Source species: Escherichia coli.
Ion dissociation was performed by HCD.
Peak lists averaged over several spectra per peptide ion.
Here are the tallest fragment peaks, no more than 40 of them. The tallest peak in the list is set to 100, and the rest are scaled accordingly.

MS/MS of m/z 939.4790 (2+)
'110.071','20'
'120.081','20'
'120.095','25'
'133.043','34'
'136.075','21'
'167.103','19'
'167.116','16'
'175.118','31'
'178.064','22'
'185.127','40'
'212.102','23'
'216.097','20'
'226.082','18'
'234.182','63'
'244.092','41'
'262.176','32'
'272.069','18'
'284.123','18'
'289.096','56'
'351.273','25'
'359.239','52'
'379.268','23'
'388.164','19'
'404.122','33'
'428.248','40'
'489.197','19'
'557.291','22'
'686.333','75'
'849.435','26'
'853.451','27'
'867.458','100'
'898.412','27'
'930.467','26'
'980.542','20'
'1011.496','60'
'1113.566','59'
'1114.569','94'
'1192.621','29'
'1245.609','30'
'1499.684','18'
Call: R(+10.01)LVPFEDLPDEEVGSR(+10.01) - strong, 90%
Modifications: a heavy SILAC label on R1 and a heavy SILAC label on R16 | Elemental formula: C69[13C]12H128N14[15N]8O28 | Monoisotopic mass: 1876.9434 Da | Intensity explained: 41% | Cleavages seen: 7 of 15 | Source protein: Glutamate synthase [NADPH] large chain (gltB, P09831) | Position in protein: 432-447 | Taxon: Escherichia coli | Residues whose order the peaks leave open: R1-V3, P4-D7, P9-D10, V13-S15
Explained peaks: b7 (867.458), y6 (686.333), y9 (1011.496), y1 (185.127), y4 (428.248), b10 (1192.621), y8 (898.412), parent-H2O 2+ (930.467), a3 (351.273), b3 (379.268), y5 (557.291), immonium F (120.081), b8 (980.542), internal-PFED (489.197), y13 (1499.684), y1-H2O (167.116)